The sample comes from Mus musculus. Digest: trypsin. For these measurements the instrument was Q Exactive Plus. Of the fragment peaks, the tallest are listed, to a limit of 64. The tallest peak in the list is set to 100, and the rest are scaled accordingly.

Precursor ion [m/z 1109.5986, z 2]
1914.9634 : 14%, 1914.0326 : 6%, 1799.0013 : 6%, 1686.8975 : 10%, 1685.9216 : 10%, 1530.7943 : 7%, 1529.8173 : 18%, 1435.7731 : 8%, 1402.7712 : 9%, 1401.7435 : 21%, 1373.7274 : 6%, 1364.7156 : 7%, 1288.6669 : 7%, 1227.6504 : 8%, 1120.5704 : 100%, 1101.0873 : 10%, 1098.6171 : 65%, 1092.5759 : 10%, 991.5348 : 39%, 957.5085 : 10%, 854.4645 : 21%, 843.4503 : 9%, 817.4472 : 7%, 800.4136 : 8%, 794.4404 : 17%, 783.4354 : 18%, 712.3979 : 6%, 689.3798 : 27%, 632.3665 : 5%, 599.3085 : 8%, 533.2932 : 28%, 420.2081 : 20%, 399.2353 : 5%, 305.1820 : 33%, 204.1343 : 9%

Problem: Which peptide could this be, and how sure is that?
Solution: {"RLEAELAAHEPAIQGVLDTGK": 0.99}

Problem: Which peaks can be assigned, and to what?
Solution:
y2	204.1343
y3	305.1820
b3	399.2353
y4	420.2081
y5	533.2932
b5	599.3085
y6	632.3665
y7	689.3798
b6	712.3979
b7	783.4354
y8-NH3	800.4136
y8	817.4472
b16++	843.4503
b8	854.4645
b18++	957.5085
b9	991.5348
a10	1092.5759
y11	1098.6171
parent-NH3++	1101.0873
b10	1120.5704
y12	1227.6504
b12	1288.6669
y13	1364.7156
b13	1401.7435
y14	1435.7731
b14	1529.8173
b16	1685.9216
b17	1799.0013
b18	1914.0326

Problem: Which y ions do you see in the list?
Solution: y2, y3, y4, y5, y6, y7, y8, y11, y12, y13 and y14.